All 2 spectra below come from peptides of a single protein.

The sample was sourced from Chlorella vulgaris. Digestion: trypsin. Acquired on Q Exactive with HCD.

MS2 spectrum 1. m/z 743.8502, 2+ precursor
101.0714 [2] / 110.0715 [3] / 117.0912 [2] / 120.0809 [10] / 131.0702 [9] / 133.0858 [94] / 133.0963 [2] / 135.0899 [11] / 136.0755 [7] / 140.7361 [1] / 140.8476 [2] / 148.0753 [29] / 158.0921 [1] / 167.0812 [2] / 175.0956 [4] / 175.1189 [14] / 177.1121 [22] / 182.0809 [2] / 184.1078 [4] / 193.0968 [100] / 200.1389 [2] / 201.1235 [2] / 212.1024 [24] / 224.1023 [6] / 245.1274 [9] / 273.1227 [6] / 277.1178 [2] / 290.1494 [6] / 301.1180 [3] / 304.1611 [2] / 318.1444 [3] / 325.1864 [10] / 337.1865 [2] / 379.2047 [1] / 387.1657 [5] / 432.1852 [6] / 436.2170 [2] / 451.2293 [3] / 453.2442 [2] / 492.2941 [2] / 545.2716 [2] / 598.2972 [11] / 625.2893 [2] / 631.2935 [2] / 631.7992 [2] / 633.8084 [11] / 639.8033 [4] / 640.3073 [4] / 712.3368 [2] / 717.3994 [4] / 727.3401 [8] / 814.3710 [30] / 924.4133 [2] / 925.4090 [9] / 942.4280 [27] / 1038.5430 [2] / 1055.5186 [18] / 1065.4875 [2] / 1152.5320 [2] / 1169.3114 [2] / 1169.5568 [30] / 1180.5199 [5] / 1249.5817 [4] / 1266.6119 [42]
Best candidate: [Carbamidomethyl]-YPNLQSEFFER
Estimated confidence: 85%
Lower-ranked matches: -
Fragment assignments: 193.0968 is a1, 1266.6119 is y10, 1169.5568 is y9, 814.3710 is y6, 942.4280 is y7, 212.1024 is internal PN, 1055.5186 is y8, 175.1189 is y1, 633.8084 is y10^2+, 598.2972 is y4, 120.0809 is immonium F, 325.1864 is internal PNL, 925.4090 is y7-17, 727.3401 is y5, 136.0755 is immonium Y, 432.1852 is b3, 290.1494 is a2, 184.1078 is internal PN-28, 1249.5817 is y10-17, 451.2293 is y3, 318.1444 is b2, 625.2893 is y10-17^2+, 545.2716 is b4, 924.4133 is y7-18, 453.2442 is internal PNLQ, 101.0714 is immonium Q, 304.1611 is y2, 1152.5320 is y9-17, 277.1178 is internal EF, 158.0921 is y1-17

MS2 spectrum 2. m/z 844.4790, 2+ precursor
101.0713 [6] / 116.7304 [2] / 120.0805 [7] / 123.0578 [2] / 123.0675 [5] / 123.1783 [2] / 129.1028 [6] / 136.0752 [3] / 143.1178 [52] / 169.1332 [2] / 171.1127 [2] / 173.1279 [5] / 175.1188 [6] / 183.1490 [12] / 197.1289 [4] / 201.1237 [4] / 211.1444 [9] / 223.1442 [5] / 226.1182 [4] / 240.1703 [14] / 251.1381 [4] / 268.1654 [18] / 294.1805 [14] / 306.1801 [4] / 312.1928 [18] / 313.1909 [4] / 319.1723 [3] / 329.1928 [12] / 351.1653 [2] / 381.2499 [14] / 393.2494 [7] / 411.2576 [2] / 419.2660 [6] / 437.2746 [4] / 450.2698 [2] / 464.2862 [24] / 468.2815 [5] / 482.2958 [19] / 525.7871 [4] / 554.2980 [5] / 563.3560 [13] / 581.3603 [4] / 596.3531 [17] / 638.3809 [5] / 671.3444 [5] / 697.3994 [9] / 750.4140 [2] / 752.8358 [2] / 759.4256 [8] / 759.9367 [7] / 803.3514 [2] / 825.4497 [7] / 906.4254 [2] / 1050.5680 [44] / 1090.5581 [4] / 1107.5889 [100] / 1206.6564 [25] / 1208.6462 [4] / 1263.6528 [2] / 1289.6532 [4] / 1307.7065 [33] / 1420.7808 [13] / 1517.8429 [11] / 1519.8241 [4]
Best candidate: [Carbamidomethyl]-LPITVGPQQTPAVGPR
Estimated confidence: 85%
Lower-ranked matches: -
Fragment assignments: 1107.5889 is y11, 143.1178 is a1, 1050.5680 is y10, 1307.7065 is y13, 1206.6564 is y12, 464.2862 is b4-18, 482.2958 is b4, 268.1654 is b2, 312.1928 is internal PIT, 596.3531 is y6, 381.2499 is b3, 240.1703 is a2, 294.1805 is internal PIT-18, 563.3560 is b5-18, 1420.7808 is y14, 329.1928 is y3, 183.1490 is internal PI-28, 1517.8429 is y15, 211.1444 is internal PI, 697.3994 is y7, 759.4256 is y15^2+, 825.4497 is y8, 175.1188 is y1, 101.0713 is immonium Q, 554.2980 is y11^2+, 468.2815 is internal PITVG, 638.3809 is b6, 173.1279 is internal TV-28, 525.7871 is y10^2+, 226.1182 is internal PQ, 581.3603 is b5, 1090.5581 is y11-17, 201.1237 is internal TV, 411.2576 is internal PITV, 750.4140 is y15-18^2+, 171.1127 is b1

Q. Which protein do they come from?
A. Uncharacterized protein (D9Q98_005915, A0A9D4Z115).

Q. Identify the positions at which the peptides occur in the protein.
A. YPNLQSEFFER (66-76), LPITVGPQQTPAVGPR (111-126).

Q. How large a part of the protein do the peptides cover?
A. 27 of 129 residues covered (21%).